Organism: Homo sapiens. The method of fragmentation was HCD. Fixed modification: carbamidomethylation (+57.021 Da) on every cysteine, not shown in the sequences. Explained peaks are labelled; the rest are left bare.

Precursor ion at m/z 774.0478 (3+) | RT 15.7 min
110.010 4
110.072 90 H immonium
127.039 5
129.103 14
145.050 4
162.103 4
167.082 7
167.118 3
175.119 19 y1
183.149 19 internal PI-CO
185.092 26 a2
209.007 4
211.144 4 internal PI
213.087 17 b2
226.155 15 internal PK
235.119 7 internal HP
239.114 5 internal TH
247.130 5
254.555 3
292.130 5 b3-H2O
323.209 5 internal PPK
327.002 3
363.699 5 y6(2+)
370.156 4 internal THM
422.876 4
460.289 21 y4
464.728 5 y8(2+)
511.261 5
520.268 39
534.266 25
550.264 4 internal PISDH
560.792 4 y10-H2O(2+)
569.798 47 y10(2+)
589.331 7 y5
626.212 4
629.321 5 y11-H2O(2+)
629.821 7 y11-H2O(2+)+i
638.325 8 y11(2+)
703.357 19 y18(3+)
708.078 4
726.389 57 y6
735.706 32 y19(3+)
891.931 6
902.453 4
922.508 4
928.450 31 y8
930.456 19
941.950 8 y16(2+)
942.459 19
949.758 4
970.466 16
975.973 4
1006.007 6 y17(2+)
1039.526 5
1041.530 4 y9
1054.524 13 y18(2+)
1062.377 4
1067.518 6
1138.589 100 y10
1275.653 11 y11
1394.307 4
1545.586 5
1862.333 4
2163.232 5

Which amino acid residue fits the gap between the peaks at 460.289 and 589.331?
The gap amounts to 129.042; the matching residue is glutamate (E) at residue mass 129.043.

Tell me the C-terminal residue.
That is arginine (R).

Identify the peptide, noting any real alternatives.
* DPPKTHMTHHPISDHEATLR	0.99